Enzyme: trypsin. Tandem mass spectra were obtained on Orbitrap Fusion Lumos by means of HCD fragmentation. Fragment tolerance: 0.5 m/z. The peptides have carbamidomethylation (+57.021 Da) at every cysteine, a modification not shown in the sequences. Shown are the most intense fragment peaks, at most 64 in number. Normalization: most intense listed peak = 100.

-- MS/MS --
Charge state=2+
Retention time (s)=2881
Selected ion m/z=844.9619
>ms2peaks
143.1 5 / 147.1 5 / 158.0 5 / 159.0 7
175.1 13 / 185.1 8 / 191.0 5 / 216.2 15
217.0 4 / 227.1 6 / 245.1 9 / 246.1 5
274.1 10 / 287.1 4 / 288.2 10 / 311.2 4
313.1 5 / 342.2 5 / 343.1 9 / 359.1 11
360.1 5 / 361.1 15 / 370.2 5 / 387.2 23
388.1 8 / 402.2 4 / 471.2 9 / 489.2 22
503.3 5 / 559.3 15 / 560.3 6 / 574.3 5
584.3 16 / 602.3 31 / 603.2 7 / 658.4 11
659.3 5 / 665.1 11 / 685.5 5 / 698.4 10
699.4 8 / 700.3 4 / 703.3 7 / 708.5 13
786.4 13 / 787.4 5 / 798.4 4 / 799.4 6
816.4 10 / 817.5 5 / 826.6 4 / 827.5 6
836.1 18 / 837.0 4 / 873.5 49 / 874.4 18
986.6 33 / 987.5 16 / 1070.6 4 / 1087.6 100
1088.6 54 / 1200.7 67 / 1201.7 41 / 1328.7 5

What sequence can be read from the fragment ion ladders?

The 2+ precursor ion, m/z 844.9619, has neutral mass 1687.909 Da.

Reading the y ions from the C-terminus, with water plus a proton (19.018) as the start:
y1 175.1: +156.1 = R
y2 288.2: +113.1 = L/I
y3 387.2: +99.0 = V
y5 559.3: +172.1 = possibly A + T, or D + G (order not shown)
y6 658.4: +99.1 = V
y7 786.4: +128.0 = K/Q
y8 873.5: +87.1 = S
y9 986.6: +113.1 = L/I
y10 1087.6: +101.0 = T
y11 1200.7: +113.1 = L/I
y12 1328.7: +128.0 = K/Q
Last y ion to whole peptide (MH+): 360.2 = a gap that this step does not resolve

The b ions, taken from the N-terminus, build up from a proton (1.007):
b2 159.0: +158.0 = possibly A + S, or G + T (order not shown)
b3 274.1: +115.1 = D
b4 361.1: +87.0 = S
b5 489.2: +128.1 = K/Q
b6 602.3: +113.1 = L/I
b7 703.3: +101.0 = T
b8 816.4: +113.1 = L/I

Reading, N- to C-terminus: [gap 158.0]DS(K/Q)LTLS(K/Q)V[gap 172.1]VLR (unresolved stretches are given as masses). Any L could be I.

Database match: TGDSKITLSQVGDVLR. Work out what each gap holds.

158.0: TG, 158.069 by calculation
172.1: GD, 172.048 by calculation
The whole peptide comes to 1687.910 Da, against 1687.909 measured.

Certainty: 99%
What each peak is:
y1	175.1
y2	288.2
y3	387.2
y5	559.3
y6	658.4
y7	786.4
y8	873.5
y9	986.6
y10	1087.6
y11	1200.7
y12	1328.7
y12^2	665.1
y13^2	708.5
b2	159.0
b3	274.1
b4	361.1
b5	489.2
b6	602.3
b7	703.3
b8	816.4
y1-NH3	158.0
y3-NH3	370.2
y10-NH3	1070.6
b4-H2O	343.1
b5-H2O	471.2
b6-H2O	584.3
b8-H2O	798.4
b8-NH3	799.4
a6	574.3
precursor-H2O^2	836.1
y3 M+1	388.1
y5 M+1	560.3
b6 M+1	603.2
y6 M+1	659.3
y7 M+1	787.4
b8 M+1	817.5
y8 M+1	874.4
y9 M+1	987.5
y10 M+1	1088.6
y11 M+1	1201.7